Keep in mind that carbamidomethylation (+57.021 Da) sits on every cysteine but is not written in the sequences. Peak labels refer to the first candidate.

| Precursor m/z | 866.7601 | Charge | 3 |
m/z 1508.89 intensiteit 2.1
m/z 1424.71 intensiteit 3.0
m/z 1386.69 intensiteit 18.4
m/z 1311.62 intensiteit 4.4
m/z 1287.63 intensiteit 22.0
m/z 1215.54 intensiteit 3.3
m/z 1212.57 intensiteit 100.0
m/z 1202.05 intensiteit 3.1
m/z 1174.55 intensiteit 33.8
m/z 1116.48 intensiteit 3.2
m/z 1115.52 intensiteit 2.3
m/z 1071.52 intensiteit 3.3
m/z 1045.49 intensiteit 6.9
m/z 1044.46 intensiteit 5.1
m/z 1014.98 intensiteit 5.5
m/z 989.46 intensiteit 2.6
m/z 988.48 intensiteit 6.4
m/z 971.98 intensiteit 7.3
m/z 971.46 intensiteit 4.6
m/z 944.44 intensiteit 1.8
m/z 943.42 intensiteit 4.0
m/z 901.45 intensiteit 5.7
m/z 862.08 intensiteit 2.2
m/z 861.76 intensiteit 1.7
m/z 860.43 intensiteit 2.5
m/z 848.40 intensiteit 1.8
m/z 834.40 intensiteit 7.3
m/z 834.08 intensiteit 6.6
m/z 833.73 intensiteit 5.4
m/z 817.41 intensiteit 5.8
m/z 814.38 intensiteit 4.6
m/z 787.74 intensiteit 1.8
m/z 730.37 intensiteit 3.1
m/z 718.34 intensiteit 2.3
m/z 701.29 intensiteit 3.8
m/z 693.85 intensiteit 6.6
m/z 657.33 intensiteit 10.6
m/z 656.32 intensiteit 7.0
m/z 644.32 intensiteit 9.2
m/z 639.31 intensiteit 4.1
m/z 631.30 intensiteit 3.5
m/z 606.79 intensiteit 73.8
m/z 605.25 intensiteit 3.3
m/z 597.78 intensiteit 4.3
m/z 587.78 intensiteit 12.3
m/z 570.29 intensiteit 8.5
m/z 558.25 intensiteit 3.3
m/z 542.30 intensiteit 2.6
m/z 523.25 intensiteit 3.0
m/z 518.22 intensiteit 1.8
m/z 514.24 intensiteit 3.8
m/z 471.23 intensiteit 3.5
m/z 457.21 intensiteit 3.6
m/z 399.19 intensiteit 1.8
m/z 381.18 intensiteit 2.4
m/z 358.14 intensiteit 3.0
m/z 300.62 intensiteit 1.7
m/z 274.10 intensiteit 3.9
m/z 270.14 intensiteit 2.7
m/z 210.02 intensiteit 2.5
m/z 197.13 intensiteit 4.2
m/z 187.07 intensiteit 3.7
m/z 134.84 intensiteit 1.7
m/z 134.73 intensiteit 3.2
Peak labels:
187.07: internal GE
197.13: b2
270.14: internal PAT
274.10: internal SGE
358.14: internal PME
399.19: y6-NH3++
457.21: b4
471.23: internal PMEI
542.30: a5
558.25: y9++
570.29: b5
597.78: y10-H2O++
606.79: y10++
631.30: internal PFSGEL
639.31: b6-H2O
656.32: y11++
657.33: b6
701.29: y5
814.38: y6
833.73: y22+++
901.45: b8
943.42: y7
971.46: y17++
988.48: b9
1014.98: y18++
1044.46: y8
1045.49: b10
1071.52: y19++
1115.52: y9
1174.55: b11
1212.57: y10
1287.63: b12
1311.62: y11
1386.69: b13
1424.71: y12
Best hit: VPMEISPFSGELVPATELEEHMR - fair, 75%; or PVMEISPFSGELVPATELEEHMR - speculative, 20%
Two adjacent residues could be the other way round.
Observed mass: 2597.258 Da

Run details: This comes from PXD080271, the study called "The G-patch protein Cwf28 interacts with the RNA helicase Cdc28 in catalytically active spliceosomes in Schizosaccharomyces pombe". Organism of origin: Schizosaccharomyces pombe. The study asks which proteins associate with the essential fission yeast G-patch protein Cwf28, to place it within the spliceosome. Native Cwf28-containing complexes were isolated by tandem affinity purification from a TAP-tagged strain and identified by LC-MS/MS. Two biological replicates were each measured in technical duplicate, with no control pulldown. The sample: strain: h- cwf28-TAP::KanMX4; genotype: Cwf28 C-terminally TAP-tagged; material: tandem affinity purification eluate from cells; treatment: bait: Cwf28-TAP; medium: YE + 5S, 32 °C; extract: tandem affinity purification, tryptic digest. Protease for the digest: trypsin. Tandem mass spectra were obtained on LTQ Orbitrap Elite by means of HCD fragmentation.